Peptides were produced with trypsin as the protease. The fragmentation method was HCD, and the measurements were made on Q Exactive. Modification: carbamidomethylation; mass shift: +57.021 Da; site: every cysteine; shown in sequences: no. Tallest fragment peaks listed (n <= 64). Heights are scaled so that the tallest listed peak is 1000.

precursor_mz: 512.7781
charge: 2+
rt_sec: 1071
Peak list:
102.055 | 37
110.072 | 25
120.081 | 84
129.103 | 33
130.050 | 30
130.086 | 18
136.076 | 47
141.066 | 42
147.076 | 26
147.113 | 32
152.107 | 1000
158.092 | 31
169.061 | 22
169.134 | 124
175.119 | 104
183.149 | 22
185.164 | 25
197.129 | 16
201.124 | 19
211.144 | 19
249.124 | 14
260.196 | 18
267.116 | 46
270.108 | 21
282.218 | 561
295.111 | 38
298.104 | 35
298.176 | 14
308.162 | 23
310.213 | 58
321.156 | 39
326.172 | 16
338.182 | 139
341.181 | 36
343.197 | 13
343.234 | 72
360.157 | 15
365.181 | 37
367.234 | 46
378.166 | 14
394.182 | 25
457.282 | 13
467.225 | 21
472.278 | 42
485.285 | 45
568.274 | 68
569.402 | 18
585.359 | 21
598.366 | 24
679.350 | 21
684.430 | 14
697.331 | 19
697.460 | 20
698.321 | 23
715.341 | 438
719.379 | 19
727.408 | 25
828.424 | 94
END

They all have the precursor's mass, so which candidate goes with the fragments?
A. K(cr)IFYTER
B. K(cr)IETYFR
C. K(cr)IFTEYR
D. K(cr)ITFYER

Choose C, K(cr)IFTEYR. The b and y ion matches total 6 for A, 4 for B, 8 for C and 5 for D.

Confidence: 99%
Ion assignments: 175.119 is y1 +R, 338.182 is y2 +Y, 467.225 is y3 +E, 568.274 is y4 +T, 715.341 is y5 +F, 828.424 is y6 +I, 310.213 is b2 +K(cr)I, 457.282 is b3 +F, 158.092 is y1-NH3, 321.156 is y2-NH3, 697.331 is y5-H2O, 698.321 is y5-NH3, 169.134 is a1, 282.218 is a2, 249.124 is internal FT, 360.157 is internal FTE-H2O, 378.166 is internal FTE, 102.055 is immonium E, 120.081 is immonium F, 136.076 is immonium Y